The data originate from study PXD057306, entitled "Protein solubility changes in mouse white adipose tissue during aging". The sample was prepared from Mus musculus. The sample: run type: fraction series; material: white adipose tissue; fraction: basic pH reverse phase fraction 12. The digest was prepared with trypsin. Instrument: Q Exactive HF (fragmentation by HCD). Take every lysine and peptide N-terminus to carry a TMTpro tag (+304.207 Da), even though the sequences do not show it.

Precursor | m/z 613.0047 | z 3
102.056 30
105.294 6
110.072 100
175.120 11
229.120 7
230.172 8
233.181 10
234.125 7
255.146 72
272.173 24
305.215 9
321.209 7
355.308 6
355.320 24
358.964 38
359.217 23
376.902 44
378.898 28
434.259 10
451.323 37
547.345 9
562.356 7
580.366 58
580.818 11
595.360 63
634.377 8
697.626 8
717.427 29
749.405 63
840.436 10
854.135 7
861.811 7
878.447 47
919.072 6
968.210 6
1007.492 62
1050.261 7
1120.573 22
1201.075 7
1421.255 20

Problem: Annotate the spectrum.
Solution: 102.056 immonium E; 110.072 immonium H; 305.215 whole tag; 359.217 y3(2+); 434.259 b1; 451.323 y1; 547.345 b2; 562.356 y2-H2O; 580.366 y2; 634.377 b3; 717.427 y3; 749.405 b4; 878.447 b5; 1007.492 b6; 1120.573 b7

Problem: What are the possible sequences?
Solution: ELSDEELHEK 99%

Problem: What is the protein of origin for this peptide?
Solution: Interferon-induced very large GTPase 1 (Gvin1, Q80SU7), residues 1885 to 1894.

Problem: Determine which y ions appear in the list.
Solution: y1, y2 and y3.

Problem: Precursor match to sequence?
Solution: The theoretical value, m/z 612.9993, yields a relative error of +8.7 ppm.